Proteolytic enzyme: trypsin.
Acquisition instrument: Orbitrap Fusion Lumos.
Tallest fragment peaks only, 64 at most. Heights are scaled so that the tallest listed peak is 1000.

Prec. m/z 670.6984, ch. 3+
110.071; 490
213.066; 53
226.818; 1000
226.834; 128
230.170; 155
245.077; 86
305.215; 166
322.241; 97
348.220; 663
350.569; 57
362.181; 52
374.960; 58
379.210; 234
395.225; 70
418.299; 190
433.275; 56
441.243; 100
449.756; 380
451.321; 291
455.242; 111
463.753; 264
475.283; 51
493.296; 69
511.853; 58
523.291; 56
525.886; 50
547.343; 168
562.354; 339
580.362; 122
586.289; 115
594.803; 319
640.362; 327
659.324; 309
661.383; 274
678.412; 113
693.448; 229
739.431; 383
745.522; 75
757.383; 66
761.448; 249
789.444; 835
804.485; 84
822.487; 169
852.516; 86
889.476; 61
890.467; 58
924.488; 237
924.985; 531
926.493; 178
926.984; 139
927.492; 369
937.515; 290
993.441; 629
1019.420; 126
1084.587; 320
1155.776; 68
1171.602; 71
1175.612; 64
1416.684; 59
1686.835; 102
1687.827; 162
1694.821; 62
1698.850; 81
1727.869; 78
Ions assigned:
  451.321 y1
  580.362 y2
  693.448 y3
  822.487 y4
  937.515 y5
  1084.587 y6
  418.299 b1
  547.343 b2
  661.383 b3
  789.444 b4
  926.493 b5
  463.753 b5²⁺
  594.803 b7²⁺
  659.324 b8²⁺
  562.354 y2-H2O
  804.485 y4-H2O
  455.242 b5-NH3²⁺
  586.289 b7-NH3²⁺
  761.448 a4
  110.071 imm H
  305.215 whole tag
Putative IDs: {"(tmtpro)-LENQHFDEIT(fo)K(tmtpro)": 0.90}
Mods: a TMTpro tag on the N-terminus, formylation on T10 and a TMTpro tag on K11
Theoretical neutral mass: 2009.0715 Da
Mass error: +0.9 ppm
Explained intensity: 43%
Bond coverage: 10 of 10
Neutral mass: 2009.073 Da